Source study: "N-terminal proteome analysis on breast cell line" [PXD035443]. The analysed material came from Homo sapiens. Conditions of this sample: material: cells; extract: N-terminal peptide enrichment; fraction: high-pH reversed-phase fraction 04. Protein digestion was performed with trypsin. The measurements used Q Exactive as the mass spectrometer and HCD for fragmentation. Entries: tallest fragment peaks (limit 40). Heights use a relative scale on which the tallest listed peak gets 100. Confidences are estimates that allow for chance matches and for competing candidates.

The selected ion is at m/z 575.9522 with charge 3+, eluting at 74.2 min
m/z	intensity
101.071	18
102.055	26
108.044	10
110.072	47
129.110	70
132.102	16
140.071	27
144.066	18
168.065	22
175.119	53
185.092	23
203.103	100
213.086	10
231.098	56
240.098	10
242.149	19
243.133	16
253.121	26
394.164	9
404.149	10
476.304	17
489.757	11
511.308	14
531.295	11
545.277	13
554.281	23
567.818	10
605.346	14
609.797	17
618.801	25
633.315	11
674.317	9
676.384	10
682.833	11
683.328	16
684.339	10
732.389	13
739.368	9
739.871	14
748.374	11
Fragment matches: {"132.102": "y1", "748.374": "y13++", "231.098": "b2", "618.801": "b11++", "242.149": "y2-H2O", "243.133": "y2-NH3", "739.368": "y13-H2O++", "739.871": "y13-NH3++", "213.086": "b2-H2O", "609.797": "b11-H2O++", "203.103": "a2", "101.071": "imm. Q", "102.055": "imm. E", "110.072": "imm. H"}
Peptide: TEELNREVAGHTEQL
Confidence: 85%
Other possibilities: -
Modifications: none
Calculated mass: 1724.8329 Da
Explained intensity: 45%
Protein match: Keratin, type I cytoskeletal 19 (KRT19, P08727)
Residues: 275-289
Protein's organism: Homo sapiens
Peptide ends: one end was not made by the enzyme